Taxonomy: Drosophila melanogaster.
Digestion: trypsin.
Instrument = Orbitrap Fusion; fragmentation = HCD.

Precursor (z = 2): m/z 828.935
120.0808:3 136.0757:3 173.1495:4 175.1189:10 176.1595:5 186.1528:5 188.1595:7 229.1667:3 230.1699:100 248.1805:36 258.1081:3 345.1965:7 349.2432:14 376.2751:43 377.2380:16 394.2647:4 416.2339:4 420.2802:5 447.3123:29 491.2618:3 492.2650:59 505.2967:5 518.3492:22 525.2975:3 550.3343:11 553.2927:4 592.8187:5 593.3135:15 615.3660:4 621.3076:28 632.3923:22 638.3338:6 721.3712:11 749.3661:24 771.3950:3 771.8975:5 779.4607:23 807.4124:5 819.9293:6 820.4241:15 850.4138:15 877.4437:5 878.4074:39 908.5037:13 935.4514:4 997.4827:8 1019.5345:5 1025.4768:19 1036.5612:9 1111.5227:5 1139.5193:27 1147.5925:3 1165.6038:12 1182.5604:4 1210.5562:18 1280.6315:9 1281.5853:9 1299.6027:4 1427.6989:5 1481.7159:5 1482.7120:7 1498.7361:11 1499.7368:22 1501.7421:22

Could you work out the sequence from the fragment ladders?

The precursor appears at m/z 828.935 with charge 2+; its neutral mass is 1655.855 Da.

Reading from the C-terminal end, the y series starts at water plus a proton (19.018):
y1 376.2751: +357.2573 = K(+229.16)
y2 447.3123: +71.0372 = A
y3 518.3492: +71.0369 = A
y4 632.3923: +114.0431 = N
y5 779.4607: +147.0684 = F
y6 908.5037: +129.0430 = E
y7 1036.5612: +128.0575 = Q
y8 1165.6038: +129.0426 = E
y9 1280.6315: +115.0277 = D
Last y ion to MH+: 376.23 = F with the terminal +229.16

b ions, from the N-terminus, starting at a proton (1.007):
b1 377.2380: +376.2307 = F with the terminal +229.16
b2 492.2650: +115.0270 = D
b3 621.3076: +129.0426 = E
b4 749.3661: +128.0585 = Q
b5 878.4074: +129.0413 = E
b6 1025.4768: +147.0694 = F
b7 1139.5193: +114.0425 = N
b8 1210.5562: +71.0369 = A
b9 1281.5853: +71.0291 = A
Taking water and the last b ion from MH+ leaves 357.27 = K(+229.16)

Peptide matched to the spectrum: (tmt)-FDEQEFNAAK(tmt), computed mass 1655.856 Da.

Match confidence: near certain, 99%
Annotation: imm. F 120.0808, cleaved tag 230.1699, int EQ 258.1081, a1 349.2432, y1 376.2751, b1 377.2380, y2 447.3123, b2 492.2650, y3 518.3492, a3 593.3135, y4-17 615.3660, b3 621.3076, y4 632.3923, a4 721.3712, b4 749.3661, y5 779.4607, precursor-18(2+) 819.9293, precursor-17(2+) 820.4241, a5 850.4138, b5 878.4074, y6 908.5037, a6 997.4827, y7-17 1019.5345, b6 1025.4768, y7 1036.5612, a7 1111.5227, b7 1139.5193, y8-18 1147.5925, y8 1165.6038, a8 1182.5604, b8 1210.5562, y9 1280.6315, b9 1281.5853